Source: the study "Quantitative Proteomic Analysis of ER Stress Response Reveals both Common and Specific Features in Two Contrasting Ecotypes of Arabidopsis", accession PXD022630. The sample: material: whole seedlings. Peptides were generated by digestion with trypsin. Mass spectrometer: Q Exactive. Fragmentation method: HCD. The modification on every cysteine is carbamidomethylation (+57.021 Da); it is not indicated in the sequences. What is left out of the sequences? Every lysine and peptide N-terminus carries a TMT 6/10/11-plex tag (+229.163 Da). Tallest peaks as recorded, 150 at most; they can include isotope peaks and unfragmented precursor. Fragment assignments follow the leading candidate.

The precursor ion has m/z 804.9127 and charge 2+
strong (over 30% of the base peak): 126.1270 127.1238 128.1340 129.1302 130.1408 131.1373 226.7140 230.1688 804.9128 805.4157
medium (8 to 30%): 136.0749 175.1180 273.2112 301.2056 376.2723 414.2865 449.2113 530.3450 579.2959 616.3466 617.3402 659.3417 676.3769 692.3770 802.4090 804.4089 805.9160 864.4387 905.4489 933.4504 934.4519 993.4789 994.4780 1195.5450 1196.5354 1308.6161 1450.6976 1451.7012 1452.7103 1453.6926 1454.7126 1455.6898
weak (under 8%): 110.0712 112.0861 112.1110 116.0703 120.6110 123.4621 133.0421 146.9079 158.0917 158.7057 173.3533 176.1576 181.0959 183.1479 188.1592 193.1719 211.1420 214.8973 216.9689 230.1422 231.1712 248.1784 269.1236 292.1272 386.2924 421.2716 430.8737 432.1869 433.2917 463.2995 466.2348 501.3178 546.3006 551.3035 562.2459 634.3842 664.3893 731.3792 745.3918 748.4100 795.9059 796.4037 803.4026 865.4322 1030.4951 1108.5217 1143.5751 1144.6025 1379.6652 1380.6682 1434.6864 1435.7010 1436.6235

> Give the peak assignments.
175.12: y1 +R; 466.23: y3 +YQ; 676.38: y5 +PI; 864.44: y7 +GM; 993.48: y8 +E; 1108.52: y9 +D; 1195.55: y10 +S; 1308.62: y11 +I; 301.21: b1 +A; 414.29: b2 +I; 501.32: b3 +S; 616.35: b4 +D; 745.39: b5 +E; 802.41: b6 +G; 933.45: b7 +M; 1030.50: b8 +P; 1143.58: b9 +I; 1434.69: b11 +YQ; 158.09: y1-NH3; 449.21: y3-NH3; 659.34: y5-NH3; 273.21: a1; 386.29: a2; 905.45: a7; 795.91: precursor-H2O(2+); 804.91: precursor(2+); 183.15: int PI-CO; 211.14: int PI; 292.13: int YQ; 112.09: imm. R-NH3; 136.07: imm. Y; 230.17: cleaved tag; 126.13: reporter; 127.12: reporter; 128.13: reporter; 129.13: reporter; 130.14: reporter; 131.14: reporter; 231.17: cleaved tag+i; 617.34: b4+i; 796.40: precursor-H2O(2+)+i; 803.40: b6+i; 805.42: precursor(2+)+i; 805.92: precursor(2+)+2i; 865.43: y7+i; 934.45: b7+i; 994.48: y8+i; 1196.54: y10+i; 1435.70: b11+i

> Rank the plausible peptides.
AISDEGMPIYQR (confidence 99%)